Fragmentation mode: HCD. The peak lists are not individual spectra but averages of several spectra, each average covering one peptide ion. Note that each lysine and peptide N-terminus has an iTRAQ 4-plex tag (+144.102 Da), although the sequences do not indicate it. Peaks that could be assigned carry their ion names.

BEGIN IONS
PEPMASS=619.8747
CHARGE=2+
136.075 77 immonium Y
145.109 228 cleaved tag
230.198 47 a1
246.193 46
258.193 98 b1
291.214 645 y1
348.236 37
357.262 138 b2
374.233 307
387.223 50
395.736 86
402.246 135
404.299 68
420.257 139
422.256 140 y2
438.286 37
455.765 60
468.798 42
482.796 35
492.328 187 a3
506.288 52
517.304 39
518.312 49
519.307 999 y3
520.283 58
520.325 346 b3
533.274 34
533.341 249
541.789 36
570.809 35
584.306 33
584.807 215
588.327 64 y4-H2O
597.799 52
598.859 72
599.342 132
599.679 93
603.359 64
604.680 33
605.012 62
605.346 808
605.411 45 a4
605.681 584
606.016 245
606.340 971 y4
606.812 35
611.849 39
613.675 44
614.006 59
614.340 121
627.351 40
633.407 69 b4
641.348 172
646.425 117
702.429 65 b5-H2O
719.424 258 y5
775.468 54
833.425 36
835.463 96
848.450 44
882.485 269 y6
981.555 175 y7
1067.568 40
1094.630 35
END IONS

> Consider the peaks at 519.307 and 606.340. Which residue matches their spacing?
The spacing comes out at 87.033. That corresponds to serine (S), residue mass 87.032.

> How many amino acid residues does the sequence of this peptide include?
8 residues in total.

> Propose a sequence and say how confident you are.
IVYISPMK (near certain, 99%)

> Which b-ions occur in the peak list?
b1, b2, b3 and b4.

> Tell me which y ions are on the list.
y1, y2, y3, y4, y5, y6 and y7.

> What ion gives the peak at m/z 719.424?
The signal at m/z 719.424 is annotated y5: the last 5 residues (ISPMK), charge 1+.